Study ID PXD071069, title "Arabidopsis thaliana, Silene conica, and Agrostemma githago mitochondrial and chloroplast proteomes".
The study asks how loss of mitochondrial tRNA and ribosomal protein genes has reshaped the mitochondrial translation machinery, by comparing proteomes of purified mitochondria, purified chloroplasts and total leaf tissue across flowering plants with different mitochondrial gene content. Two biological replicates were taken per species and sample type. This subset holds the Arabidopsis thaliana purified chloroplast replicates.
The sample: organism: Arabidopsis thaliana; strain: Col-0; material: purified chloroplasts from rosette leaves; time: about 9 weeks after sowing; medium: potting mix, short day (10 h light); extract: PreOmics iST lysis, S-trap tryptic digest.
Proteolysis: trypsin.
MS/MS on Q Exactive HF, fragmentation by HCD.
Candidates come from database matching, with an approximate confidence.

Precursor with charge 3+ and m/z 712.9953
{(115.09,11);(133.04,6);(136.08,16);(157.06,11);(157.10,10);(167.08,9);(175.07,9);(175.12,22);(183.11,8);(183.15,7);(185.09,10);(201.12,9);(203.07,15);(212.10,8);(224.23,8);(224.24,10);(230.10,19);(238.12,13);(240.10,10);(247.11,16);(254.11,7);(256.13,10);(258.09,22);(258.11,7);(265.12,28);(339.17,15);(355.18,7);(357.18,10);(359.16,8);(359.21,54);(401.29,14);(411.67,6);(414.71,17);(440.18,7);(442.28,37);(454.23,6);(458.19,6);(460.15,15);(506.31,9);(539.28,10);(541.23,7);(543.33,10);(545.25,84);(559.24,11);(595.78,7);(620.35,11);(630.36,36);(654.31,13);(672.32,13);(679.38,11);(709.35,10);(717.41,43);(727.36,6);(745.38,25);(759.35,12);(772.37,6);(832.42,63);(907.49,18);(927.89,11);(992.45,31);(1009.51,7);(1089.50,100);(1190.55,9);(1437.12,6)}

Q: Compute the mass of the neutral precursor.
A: 2135.964 Da. Working: subtract the proton mass 1.00728 from the m/z, then multiply by 3.

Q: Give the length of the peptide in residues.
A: Its length is 21 residues.

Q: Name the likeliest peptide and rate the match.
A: SDPSATLSSTTPC[Carbamidomethyl]SDSTPLGR
Posterior probability: 99%

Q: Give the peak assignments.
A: 175.12 y1 +R, 442.28 y4 +PLG, 543.33 y5 +T, 630.36 y6 +S, 745.38 y7 +D, 832.42 y8 +S, 992.45 y9 +C[Carbamidomethyl], 1089.50 y10 +P, 545.25 y10 2+, 1190.55 y11 +T, 595.78 y11 2+, 203.07 b2 +SD, 458.19 b5 +PSA, 559.24 b6 +T, 672.32 b7 +L, 759.35 b8 +S, 440.18 b5-H2O, 541.23 b6-H2O, 654.31 b7-H2O, 175.07 a2, 157.10 PS-CO internal, 167.08 PS-H2O internal, 183.11 LS-H2O internal, 185.09 PS internal, 201.12 LS internal, 230.10 PC[Carbamidomethyl]-CO internal, 238.12 PSA-H2O internal, 256.13 PSA internal, 258.09 PC[Carbamidomethyl] internal, 357.18 PSAT internal, 460.15 PC[Carbamidomethyl]SD internal, 133.04 immonium C(cam)

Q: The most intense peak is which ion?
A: The peak at m/z 1089.50 comes from y10, that is, the last 10 residues (PCSDSTPLGR), charge 1+.